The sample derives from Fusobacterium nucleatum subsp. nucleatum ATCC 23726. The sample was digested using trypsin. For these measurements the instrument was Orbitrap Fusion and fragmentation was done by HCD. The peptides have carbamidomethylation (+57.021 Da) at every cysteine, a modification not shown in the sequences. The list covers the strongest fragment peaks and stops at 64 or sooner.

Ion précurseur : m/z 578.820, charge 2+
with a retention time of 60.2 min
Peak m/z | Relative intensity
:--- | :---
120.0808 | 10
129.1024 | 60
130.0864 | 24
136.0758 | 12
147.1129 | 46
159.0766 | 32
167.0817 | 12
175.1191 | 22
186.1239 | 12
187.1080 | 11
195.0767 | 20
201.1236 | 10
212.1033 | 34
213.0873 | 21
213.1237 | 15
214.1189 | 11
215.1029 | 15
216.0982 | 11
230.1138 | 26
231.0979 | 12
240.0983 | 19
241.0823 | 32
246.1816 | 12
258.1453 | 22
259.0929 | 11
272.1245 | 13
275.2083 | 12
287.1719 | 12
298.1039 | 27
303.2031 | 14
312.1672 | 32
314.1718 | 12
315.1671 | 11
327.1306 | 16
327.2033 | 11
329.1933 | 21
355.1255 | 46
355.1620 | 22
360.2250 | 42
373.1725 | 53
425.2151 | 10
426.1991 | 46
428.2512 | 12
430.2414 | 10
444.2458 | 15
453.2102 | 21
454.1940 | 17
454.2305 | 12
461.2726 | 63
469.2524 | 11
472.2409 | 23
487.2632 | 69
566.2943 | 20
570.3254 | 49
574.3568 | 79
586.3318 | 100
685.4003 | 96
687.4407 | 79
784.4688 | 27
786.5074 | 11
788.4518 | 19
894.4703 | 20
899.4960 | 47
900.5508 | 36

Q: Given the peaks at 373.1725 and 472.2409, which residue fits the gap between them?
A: Subtraction gives 99.0684, which matches the residue mass of valine (V) (99.0684).

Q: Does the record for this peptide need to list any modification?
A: No, none.

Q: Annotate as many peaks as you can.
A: 175.1191: y1 | 329.1933: y3 | 430.2414: y4 | 487.2632: y5 | 586.3318: y6 | 685.4003: y7 | 784.4688: y8 | 899.4960: y9 | 159.0766: b2 | 258.1453: b3 | 373.1725: b4 | 472.2409: b5 | 312.1672: y3-NH3 | 469.2524: y5-H2O | 355.1620: b4-H2O | 454.2305: b5-H2O | 444.2458: a5 | 272.1245: GVD internal | 314.1718: VDV internal

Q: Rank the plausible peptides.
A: TGVDVVVGTPGR
How sure: high, 99%
Apparently also in the isolation window: QEGGVILTGGVK (2+, m/z 579.33): 147.1129: y1 | 246.1816: y2 | 303.2031: y3 | 360.2250: y4 | 461.2726: y5 | 574.3568: y6 | 687.4407: y7 | 786.5074: y8 | 900.5508: y10